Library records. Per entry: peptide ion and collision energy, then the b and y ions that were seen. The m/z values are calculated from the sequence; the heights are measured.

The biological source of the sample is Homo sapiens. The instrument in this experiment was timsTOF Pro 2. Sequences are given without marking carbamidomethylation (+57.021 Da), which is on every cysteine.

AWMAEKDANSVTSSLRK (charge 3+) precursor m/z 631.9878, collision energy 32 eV
258.124	264	b2
346.208	40	y6^2+
389.164	199	b3
395.743	71	y7^2+
452.205	268	b8^2+
460.201	184	b4
503.330	197	y4
552.743	207	b10^2+
589.244	115	b5
590.362	314	y5
652.801	82	b12^2+
653.360	245	y12^2+
691.410	423	y6
717.339	136	b6
717.881	201	y13^2+
753.400	999	y14^2+
790.478	184	y7
818.920	570	y15^2+
832.366	174	b7
874.425	184	b16^2+
877.510	209	y8
903.403	151	b8
911.959	205	y16^2+
991.553	103	y9
1017.446	126	b9
1062.590	132	y10
1104.478	134	b10
1177.617	27	y11
1203.546	230	b11
1304.594	130	b12
1305.712	115	y12

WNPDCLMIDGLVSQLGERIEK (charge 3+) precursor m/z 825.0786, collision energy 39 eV
301.130	490	b2
513.209	522	b4
545.341	143	y4
673.240	92	b5
722.394	125	y13^2+
731.405	472	y6
778.936	375	y14^2+
844.456	652	y15^2+
844.489	370	y7
900.998	527	y16^2+
917.364	259	b7
981.013	513	y17^2+
1030.448	421	b8
1038.527	449	y18^2+
1059.579	398	y9
1087.053	999	y19^2+
1144.075	476	y20^2+
1158.648	264	y10
1164.062	532	b20^2+

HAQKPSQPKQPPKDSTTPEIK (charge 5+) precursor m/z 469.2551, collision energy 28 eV
260.197	603	y2
465.257	877	b4
486.292	773	y4
501.778	782	b9^2+
562.310	556	b5
565.807	773	b10^2+
587.340	688	y5
606.827	386	y11^2+
649.342	999	b6
777.400	716	b7

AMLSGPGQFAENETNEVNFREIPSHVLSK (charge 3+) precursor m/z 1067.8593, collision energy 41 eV
403.201	999	b4
460.222	549	b5
670.388	360	y6
713.894	598	y12^2+
742.355	549	b8
767.441	852	y7
889.424	410	b9
1057.037	647	y18^2+
1218.068	917	b22^2+
1230.611	720	y21^2+
1323.151	360	y23^2+
1332.589	74	b13
1371.678	941	y24^2+
1400.188	565	y25^2+
1443.704	745	y26^2+
1484.717	688	b27^2+
1500.246	385	y27^2+

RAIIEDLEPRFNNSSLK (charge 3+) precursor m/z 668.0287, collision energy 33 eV
260.197	210	y2
434.261	150	y4
454.314	134	b4
531.788	999	y9^2+
583.356	278	b5
596.309	113	y10^2+
652.852	375	y11^2+
662.347	287	y6
698.383	238	b6
710.365	319	y12^2+
727.891	296	b12^2+
784.913	150	b13^2+
809.415	169	y7
811.467	222	b7
828.429	222	b14^2+
871.945	294	b15^2+
887.970	317	y15^2+
923.489	268	y16^2+
928.487	398	b16^2+
940.510	157	b8
965.516	72	y8
1062.569	104	y9

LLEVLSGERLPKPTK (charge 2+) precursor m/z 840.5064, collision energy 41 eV
345.213	851	y3
356.218	591	b3
455.286	497	b4
568.370	999	b5
570.361	644	y5
683.445	662	y6
839.546	627	y7
841.467	65	b8
968.589	296	y8
1025.610	431	y9
1110.652	331	b10
1112.642	343	y10
1207.704	349	b11
1225.726	378	y11
1324.795	485	y12
1335.799	420	b12

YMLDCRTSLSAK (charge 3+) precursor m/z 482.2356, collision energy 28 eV
218.150	402	y2
305.182	480	y3
408.195	222	b3
418.266	215	y4
461.742	827	y8^2+
519.256	382	y9^2+
523.222	421	b4
575.798	999	y10^2+
606.346	500	y6
641.318	952	y11^2+
762.447	460	y7
922.477	207	y8
1037.504	261	y9
1150.589	148	y10

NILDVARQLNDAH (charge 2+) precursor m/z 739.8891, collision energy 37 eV
227.114	201	y2
342.141	999	y3
456.184	915	y4
456.245	588	b4
555.314	319	b5
569.268	672	y5
626.351	940	b6
697.326	571	y6
782.452	369	b7
853.427	437	y7
910.510	680	b8
924.465	554	y8
1023.533	428	y9
1023.595	227	b9
1137.637	369	b10
1138.560	672	y10
1251.644	302	y11
1252.664	479	b11
1323.702	823	b12

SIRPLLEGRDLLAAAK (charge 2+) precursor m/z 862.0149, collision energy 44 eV
357.224	970	b3
701.419	999	y7
809.488	643	b7
914.542	500	y9
1137.637	701	b10
1366.805	605	y13

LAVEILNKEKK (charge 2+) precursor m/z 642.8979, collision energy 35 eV
275.208	999	y2
413.239	489	b4
526.324	864	b5
646.388	708	y5
872.556	427	y7
1001.599	448	y8
1010.588	510	b9
1100.667	677	y9

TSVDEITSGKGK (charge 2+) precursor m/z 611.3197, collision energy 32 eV
389.251	512	y4
403.182	519	b4
476.283	640	y5
532.225	474	b5
577.330	935	y6
690.414	391	y7
746.357	493	b7
819.457	474	y8
934.484	999	y9
1018.505	397	b10
1033.552	371	y10

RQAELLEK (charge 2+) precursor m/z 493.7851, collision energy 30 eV
276.155	887	y2
356.204	447	b3
485.247	915	b4
502.324	608	y4
598.331	949	b5
711.415	999	b6
830.462	117	y7
840.457	575	b7

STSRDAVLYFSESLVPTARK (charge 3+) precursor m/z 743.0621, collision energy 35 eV
436.272	879	y8^2+
475.299	525	y4
497.254	885	b9^2+
500.793	742	y9^2+
544.309	502	y10^2+
570.788	457	b10^2+
572.352	679	y5
671.420	622	y6
699.375	365	y12^2+
717.353	999	b7
722.341	685	b13^2+
784.504	154	y7
828.417	411	b15^2+
830.437	485	b8
871.536	434	y8
993.500	691	b9
1000.579	354	y9
1087.611	126	y10
1140.568	303	b10
1234.679	263	y11
1556.759	166	b14